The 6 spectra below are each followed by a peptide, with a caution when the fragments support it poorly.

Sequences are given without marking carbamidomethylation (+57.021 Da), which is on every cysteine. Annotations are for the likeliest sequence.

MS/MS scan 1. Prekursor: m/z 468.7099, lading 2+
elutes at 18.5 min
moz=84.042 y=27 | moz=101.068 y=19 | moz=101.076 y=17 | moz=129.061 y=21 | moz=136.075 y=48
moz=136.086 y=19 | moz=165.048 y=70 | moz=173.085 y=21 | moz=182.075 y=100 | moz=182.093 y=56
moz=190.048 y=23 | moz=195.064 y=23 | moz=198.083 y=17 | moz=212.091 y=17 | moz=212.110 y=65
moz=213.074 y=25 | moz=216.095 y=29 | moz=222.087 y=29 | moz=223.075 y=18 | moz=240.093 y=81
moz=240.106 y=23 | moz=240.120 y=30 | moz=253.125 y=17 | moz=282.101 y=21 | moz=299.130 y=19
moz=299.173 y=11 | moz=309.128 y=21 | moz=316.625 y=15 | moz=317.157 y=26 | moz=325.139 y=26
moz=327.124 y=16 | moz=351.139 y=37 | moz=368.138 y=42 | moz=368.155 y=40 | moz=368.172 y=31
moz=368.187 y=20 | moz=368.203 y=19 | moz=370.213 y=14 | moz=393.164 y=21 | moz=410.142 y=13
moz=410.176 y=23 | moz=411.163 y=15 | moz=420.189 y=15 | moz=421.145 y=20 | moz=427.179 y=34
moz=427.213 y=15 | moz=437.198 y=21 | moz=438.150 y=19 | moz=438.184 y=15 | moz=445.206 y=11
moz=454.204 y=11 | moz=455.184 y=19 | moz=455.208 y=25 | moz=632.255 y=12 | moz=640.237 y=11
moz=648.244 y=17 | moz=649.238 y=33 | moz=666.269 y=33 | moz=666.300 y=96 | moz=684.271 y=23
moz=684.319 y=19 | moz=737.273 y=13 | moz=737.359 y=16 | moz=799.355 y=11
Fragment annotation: 182.08 y(1), 253.13 y(2), 240.09 b(2), 368.16 b(3), 455.18 b(4), 684.27 b(6), 222.09 b(2)-H2O, 223.08 b(2)-NH3, 351.14 b(3)-NH3, 438.15 b(4)-NH3, 666.27 b(6)-H2O, 84.04 a(1), 212.11 a(2), 101.07 imm Q, 136.08 imm Y
Top candidate: [Gln->pyro-Glu]-QQQSQTAY
Chance of being right: 0.99
Share of listed intensity explained: 33% | Bonds covered: 5 of 7

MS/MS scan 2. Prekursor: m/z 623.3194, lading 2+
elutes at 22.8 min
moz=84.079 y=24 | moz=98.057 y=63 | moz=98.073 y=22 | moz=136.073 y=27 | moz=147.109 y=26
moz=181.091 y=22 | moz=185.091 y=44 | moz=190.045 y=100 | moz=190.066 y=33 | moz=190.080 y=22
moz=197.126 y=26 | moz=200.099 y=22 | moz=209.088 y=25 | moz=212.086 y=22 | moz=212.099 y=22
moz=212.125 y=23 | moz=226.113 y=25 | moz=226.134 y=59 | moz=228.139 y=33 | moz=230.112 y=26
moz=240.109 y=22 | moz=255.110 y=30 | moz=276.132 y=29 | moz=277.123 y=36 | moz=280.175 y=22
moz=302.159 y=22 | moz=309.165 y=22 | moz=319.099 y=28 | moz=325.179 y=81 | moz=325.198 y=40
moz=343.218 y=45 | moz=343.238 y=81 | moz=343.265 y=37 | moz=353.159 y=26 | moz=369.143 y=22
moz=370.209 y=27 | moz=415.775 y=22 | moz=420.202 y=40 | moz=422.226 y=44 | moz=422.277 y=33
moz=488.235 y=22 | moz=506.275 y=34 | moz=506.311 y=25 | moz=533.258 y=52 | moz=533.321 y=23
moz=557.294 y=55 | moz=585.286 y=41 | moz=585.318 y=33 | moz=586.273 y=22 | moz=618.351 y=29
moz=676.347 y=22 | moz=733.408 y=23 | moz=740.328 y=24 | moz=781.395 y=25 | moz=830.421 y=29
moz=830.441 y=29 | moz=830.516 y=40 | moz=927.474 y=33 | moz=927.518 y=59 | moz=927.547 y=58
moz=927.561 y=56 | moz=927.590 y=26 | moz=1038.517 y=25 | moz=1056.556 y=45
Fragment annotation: 147.11 y(1), 343.24 y(3), 506.31 y(4), 733.41 y(6), 830.44 y(7), 927.52 y(8), 1056.56 y(9), 190.05 b(1), 319.10 b(2), 740.33 b(6), 1038.52 y(9)-H2O, 84.08 imm K-NH3, 136.07 imm Y
Top candidate: [Acetyl]-M[Oxidation]EPPNLYPVK
Chance of being right: 0.99
Share of listed intensity explained: 23% | Bonds covered: 7 of 9

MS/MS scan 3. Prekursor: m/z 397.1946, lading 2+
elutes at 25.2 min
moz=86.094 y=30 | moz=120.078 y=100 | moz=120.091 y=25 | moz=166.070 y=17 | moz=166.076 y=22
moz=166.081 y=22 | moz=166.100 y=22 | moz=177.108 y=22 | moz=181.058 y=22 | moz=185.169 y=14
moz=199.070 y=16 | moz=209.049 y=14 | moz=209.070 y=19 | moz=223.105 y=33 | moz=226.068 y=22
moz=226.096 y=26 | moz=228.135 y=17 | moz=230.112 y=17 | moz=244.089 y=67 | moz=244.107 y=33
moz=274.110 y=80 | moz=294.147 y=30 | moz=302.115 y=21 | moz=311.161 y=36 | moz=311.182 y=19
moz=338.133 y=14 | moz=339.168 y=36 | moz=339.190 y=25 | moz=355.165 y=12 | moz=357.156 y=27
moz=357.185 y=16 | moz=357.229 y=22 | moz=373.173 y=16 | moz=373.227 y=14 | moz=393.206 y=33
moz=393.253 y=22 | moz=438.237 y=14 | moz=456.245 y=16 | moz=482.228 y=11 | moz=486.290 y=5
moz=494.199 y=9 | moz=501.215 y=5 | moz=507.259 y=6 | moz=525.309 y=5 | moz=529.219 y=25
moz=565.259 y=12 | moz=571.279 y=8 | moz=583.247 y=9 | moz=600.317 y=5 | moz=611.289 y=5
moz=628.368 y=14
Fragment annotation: 166.08 y(1), 223.11 y(2), 338.13 y(3), 244.09 b(2), 357.19 b(3), 456.25 b(4), 571.28 b(5), 339.17 b(3)-H2O, 438.24 b(4)-H2O, 611.29 b(6)-NH3, 86.09 imm L/I, 120.08 imm F
Top candidate: ENLVDGF
Chance of being right: 0.98
Share of listed intensity explained: 32% | Bonds covered: 5 of 6

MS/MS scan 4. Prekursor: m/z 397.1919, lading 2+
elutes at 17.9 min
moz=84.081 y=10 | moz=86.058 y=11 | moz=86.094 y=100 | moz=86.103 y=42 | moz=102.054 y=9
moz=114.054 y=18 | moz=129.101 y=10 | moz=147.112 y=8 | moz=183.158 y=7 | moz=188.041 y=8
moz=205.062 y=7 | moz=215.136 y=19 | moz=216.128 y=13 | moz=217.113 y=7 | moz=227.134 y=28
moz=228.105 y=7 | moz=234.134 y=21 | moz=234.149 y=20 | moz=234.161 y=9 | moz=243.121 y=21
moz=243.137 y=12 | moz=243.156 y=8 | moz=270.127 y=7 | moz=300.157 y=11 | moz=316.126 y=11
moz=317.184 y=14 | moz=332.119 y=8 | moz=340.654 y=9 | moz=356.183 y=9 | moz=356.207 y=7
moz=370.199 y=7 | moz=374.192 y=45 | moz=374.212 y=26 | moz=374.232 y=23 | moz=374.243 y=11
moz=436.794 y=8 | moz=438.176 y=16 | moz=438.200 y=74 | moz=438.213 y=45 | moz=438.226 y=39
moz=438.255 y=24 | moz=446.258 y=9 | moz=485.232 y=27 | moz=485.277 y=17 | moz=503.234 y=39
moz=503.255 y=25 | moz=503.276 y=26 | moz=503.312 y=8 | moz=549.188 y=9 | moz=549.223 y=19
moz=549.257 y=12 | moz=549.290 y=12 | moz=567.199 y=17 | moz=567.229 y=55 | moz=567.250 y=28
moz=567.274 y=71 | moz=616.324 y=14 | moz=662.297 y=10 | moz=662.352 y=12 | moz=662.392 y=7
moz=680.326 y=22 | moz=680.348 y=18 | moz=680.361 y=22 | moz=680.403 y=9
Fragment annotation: 147.11 y(1), 234.15 y(2), 438.20 y(4), 567.25 y(5), 680.33 y(6), 340.65 y(6)++, 114.05 b(1), 227.13 b(2), 356.18 b(3), 129.10 y(1)-H2O, 216.13 y(2)-H2O, 217.11 y(2)-NH3, 317.18 y(3)-CH4SO, 549.22 y(5)-H2O, 616.32 y(6)-CH4SO, 662.30 y(6)-H2O, 86.06 a(1), 300.16 internal LEG, 84.08 imm K-NH3, 86.09 imm L/I, 102.05 imm E
Top candidate: [Acetyl]-ALEGM[Oxidation]SK
Chance of being right: 0.99
Share of listed intensity explained: 35% | Bonds covered: 5 of 6

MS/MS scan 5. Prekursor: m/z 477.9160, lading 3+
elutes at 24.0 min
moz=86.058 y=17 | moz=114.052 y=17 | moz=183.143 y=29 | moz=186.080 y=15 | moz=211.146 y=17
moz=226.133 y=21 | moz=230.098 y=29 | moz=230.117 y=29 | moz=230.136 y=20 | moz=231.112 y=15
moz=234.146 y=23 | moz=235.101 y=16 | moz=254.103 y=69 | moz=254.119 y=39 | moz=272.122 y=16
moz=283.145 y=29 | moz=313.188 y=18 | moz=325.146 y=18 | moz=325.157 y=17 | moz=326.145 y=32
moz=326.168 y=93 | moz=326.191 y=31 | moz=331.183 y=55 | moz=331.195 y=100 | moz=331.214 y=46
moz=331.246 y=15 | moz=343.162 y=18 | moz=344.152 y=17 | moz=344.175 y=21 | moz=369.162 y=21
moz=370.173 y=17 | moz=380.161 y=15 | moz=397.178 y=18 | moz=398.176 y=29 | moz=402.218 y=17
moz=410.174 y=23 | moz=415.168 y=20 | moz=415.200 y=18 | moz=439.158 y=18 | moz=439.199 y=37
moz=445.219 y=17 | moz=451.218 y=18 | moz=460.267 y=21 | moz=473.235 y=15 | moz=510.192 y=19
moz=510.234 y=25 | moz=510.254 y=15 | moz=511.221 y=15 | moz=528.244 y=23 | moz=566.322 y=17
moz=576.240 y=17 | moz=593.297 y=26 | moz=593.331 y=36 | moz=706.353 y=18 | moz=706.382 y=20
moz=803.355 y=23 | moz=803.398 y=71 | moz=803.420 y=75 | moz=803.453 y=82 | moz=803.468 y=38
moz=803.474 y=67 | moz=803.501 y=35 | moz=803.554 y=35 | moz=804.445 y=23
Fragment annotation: 234.15 y(2), 331.20 y(3), 593.30 y(5), 706.38 y(6), 803.42 y(7), 402.22 y(7)++, 114.05 b(1), 272.12 b(3), 343.16 b(4), 528.24 b(6), 313.19 y(3)-H2O, 460.27 y(4)-H2O, 254.12 b(3)-H2O, 325.15 b(4)-H2O, 439.20 b(5)-H2O, 510.23 b(6)-H2O, 511.22 b(6)-NH3, 86.06 a(1), 230.12 internal TGA, 326.17 internal PLD, 344.15 internal TGAN, 473.24 internal PLDF
Top candidate: [Acetyl]-ATGANATPLDFPSK
Chance of being right: 0.99
Share of listed intensity explained: 36% | Bonds covered: 9 of 13

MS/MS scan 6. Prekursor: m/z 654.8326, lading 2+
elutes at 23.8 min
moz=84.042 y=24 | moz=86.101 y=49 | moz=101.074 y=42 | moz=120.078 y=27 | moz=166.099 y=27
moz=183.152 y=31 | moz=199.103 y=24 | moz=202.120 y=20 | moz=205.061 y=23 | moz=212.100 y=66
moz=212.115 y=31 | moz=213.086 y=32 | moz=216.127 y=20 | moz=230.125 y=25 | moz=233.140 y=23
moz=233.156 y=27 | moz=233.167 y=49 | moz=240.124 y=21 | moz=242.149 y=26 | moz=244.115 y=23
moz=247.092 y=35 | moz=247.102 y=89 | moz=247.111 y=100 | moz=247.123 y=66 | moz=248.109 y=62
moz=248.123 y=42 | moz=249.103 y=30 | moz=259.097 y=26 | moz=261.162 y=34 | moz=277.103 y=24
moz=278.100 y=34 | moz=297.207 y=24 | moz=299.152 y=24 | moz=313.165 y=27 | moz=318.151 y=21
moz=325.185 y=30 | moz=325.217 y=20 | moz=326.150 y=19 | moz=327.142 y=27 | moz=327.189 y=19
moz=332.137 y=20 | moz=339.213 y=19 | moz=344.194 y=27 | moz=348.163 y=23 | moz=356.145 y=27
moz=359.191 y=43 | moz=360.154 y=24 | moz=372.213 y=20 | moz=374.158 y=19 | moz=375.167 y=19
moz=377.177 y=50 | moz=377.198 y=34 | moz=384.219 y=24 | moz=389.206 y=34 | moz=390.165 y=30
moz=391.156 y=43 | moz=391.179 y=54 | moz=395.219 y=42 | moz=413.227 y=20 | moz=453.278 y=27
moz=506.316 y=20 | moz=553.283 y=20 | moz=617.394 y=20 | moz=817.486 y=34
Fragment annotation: none made
Top candidate: unassigned

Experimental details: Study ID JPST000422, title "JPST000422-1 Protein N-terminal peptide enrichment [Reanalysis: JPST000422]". HEK293T lysate in PTS buffer, TrypN digestion, SDB StageTip desalting; SCX HPLC (BioIEX) KCl gradient at pH 2.6, 1-min fractions; C18 nanoLC-MS/MS on Orbitrap Fusion Lumos, HCD top10. Digestion: trypsin. Data acquired on Orbitrap Fusion Lumos.